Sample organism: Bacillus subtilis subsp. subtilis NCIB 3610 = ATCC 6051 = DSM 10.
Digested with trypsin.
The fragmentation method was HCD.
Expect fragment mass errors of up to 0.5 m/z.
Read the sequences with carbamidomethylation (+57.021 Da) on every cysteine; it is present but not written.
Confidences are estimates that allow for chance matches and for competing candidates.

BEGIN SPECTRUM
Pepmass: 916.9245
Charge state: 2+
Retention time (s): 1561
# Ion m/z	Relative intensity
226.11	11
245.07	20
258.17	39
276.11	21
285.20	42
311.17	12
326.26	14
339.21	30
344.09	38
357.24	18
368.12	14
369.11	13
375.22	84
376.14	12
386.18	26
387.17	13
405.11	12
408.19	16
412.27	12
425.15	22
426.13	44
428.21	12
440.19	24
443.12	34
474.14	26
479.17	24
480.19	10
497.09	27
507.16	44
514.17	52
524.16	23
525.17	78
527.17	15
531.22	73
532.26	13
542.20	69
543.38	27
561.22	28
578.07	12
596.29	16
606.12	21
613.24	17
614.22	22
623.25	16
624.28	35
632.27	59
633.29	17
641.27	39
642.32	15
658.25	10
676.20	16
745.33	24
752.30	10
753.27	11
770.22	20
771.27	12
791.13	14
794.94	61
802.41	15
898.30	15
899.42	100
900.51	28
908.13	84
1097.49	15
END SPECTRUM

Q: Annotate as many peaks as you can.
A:
908.13,precursor-H2O²⁺
794.94,y13²⁺
507.16,b4
344.09,b3
561.22,y4
479.17,a4
745.33,y12²⁺
614.22,y10²⁺
606.12,b5
245.07,b2
676.20,y5
791.13,y6
405.11,y3
658.25,y5-H2O

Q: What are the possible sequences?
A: {"EDVYVLAHDDDRTER": "near certain"}